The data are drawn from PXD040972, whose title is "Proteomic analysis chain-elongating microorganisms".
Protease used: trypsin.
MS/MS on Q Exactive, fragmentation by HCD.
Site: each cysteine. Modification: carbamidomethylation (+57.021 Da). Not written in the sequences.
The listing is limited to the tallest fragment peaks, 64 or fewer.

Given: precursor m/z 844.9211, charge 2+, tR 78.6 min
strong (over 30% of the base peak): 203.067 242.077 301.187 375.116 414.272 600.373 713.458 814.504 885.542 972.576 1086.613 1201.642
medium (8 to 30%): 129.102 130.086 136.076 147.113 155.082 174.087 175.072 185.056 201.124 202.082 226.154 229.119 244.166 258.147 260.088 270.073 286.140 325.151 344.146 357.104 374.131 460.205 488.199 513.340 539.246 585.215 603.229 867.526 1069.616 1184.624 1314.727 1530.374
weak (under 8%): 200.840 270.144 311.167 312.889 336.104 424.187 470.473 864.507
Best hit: N(+0.98)SGDLDNSATLSVIGPK, probability 98%
Monoisotopic mass: 1687.8265 Da
Bonds covered: 15 of 16
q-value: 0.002
Order taken from the database: N1-S2
Fragment annotation: 129.102: y1-H2O; 130.086: y1-NH3; 147.113: y1; 155.082: internal-GP; 174.087: internal-NS-CO; 175.072: a2; 185.056: b2-H2O; 201.124: internal-LS; 202.082: internal-NS; 203.067: b2; 226.154: y2-H2O; 229.119: internal-DL; 242.077: b3-H2O; 244.166: y2; 260.088: b3; 286.140: internal-GDL; 301.187: y3; 344.146: internal-DLD; 357.104: b4-H2O; 375.116: b4; 414.272: y4; 460.205: a5; 488.199: b5; 513.340: y5; 585.215: b6-H2O; 600.373: y6; 603.229: b6; 713.458: y7; 814.504: y8; 867.526: y9-H2O; 885.542: y9; 972.576: y10; 1086.613: y11; 1184.624: y12-NH3; 1201.642: y12; 1314.727: y13